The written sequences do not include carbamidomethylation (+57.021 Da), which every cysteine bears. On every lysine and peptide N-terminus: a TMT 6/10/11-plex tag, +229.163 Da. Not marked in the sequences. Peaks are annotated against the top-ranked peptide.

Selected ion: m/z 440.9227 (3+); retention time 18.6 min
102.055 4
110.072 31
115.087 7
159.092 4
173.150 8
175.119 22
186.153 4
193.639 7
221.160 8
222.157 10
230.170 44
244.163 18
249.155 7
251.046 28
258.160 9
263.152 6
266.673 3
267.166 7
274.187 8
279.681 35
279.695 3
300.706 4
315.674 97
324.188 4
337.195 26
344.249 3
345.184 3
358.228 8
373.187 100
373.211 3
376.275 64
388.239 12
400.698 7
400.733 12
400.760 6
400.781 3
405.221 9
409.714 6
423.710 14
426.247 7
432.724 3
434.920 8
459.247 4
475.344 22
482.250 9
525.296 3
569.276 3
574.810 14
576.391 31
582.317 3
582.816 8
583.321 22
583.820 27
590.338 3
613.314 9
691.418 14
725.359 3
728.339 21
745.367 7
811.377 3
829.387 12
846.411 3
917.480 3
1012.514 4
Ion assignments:
m/z 376.275: y1
m/z 475.344: y2
m/z 576.391: y3
m/z 691.418: y4
m/z 193.639: b1^2
m/z 258.160: b2^2
m/z 315.674: b3^2
m/z 745.367: b4
m/z 373.187: b4^2
m/z 846.411: b5
m/z 423.710: b5^2
m/z 279.695: y3-H2O^2
m/z 917.480: y6-H2O
m/z 459.247: y6-H2O^2
m/z 249.155: b2-H2O^2
m/z 613.314: b3-NH3
m/z 728.339: b4-NH3
m/z 829.387: b5-NH3
m/z 434.920: p-H2O^3
m/z 102.055: imm E
m/z 230.170: whole tag
First choice: REDDTVK (0.99)
PTMs: only the fixed ones; Theoretical neutral mass: 1319.7451 Da; Error: +0.9 ppm; Intensity explained: 54%; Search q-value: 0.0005; From protein: Pseudouridylate synthase TRUB1 (Trub1, Q5M934); Position in protein: 333-339; Residues whose order the peaks leave open: none

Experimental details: Species sampled: Rattus norvegicus. The proteins underwent trypsin digestion. Acquired on Q Exactive with HCD.